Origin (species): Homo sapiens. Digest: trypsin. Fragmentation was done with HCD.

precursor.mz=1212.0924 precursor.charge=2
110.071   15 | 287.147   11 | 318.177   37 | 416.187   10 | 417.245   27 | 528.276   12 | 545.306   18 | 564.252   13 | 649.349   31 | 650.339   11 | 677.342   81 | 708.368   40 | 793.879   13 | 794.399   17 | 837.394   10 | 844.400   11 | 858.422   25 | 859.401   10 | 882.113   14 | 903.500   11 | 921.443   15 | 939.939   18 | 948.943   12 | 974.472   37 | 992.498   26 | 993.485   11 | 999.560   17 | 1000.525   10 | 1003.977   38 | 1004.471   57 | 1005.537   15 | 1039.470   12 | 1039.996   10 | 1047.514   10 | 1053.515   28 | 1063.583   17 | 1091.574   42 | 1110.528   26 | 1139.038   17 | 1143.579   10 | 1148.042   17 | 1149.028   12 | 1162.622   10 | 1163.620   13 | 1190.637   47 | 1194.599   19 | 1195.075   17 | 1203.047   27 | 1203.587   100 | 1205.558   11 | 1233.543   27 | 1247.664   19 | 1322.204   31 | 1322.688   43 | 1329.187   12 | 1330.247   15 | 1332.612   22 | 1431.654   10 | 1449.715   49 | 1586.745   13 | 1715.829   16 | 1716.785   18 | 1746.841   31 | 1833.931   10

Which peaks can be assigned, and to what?
H immonium: 110.071
b2-NH3: 287.147
y3: 318.177
b3-NH3: 416.187
y4: 417.245
y5-NH3: 528.276
y5: 545.306
b4: 564.252
a5: 649.349
b5: 677.342
y6: 708.368
b14++: 793.879
y7: 837.394
b15++: 858.422
b16++: 939.939
y8: 974.472
b8: 992.498
b17++: 1003.977
b17++ iso1: 1004.471
b18++: 1053.515
b9: 1091.574
b19++: 1110.528
b20++: 1139.038
b10: 1190.637
precursor-NH3++: 1203.587
y11: 1233.543
b11: 1247.664
y12: 1332.612
b13: 1449.715
b15: 1715.829
y16: 1746.841

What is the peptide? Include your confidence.
FREMIPFAVVGSDHEYQVNGK
Confidence: confident